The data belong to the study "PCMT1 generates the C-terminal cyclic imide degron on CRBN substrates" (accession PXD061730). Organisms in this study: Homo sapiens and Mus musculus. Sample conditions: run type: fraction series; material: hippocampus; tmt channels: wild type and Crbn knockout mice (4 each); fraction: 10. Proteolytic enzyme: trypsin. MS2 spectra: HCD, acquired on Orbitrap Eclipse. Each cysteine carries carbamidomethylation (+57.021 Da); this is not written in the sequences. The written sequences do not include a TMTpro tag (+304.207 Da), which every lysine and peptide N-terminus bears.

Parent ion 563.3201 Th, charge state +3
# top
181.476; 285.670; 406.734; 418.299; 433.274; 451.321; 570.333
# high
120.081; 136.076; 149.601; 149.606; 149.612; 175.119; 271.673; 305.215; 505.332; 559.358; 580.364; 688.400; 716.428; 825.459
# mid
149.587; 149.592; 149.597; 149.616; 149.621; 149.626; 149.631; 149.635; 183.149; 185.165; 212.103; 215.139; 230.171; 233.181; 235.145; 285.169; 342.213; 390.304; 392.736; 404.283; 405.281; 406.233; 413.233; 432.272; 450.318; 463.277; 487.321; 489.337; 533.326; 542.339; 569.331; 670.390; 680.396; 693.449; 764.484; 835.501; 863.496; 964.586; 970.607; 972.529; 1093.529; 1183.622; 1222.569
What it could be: {"LSPNFHEAVTLR": "99%"}
Elemental formula: C70[13C]7H123N19[15N]2O21
Cleavages seen: 7 of 11
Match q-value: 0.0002
Taxon: Mus musculus
Measured neutral mass: 1686.938 Da
Order not fixed by the main ion series: P3-N4, A8-L11
Fragment annotation:
b1: 418.30
y6: 688.40
b2: 505.33
b4: 716.43
Imm-F: 120.08
y5: 559.36
cleaved tag: 305.22
y5-NH3^2+: 271.67
y1: 175.12
y7: 825.46
a5: 835.50
b5: 863.50
y10: 1183.62
y8: 972.53
y7^2+: 413.23
a1: 390.30
b2-H2O: 487.32
y6-H2O: 670.39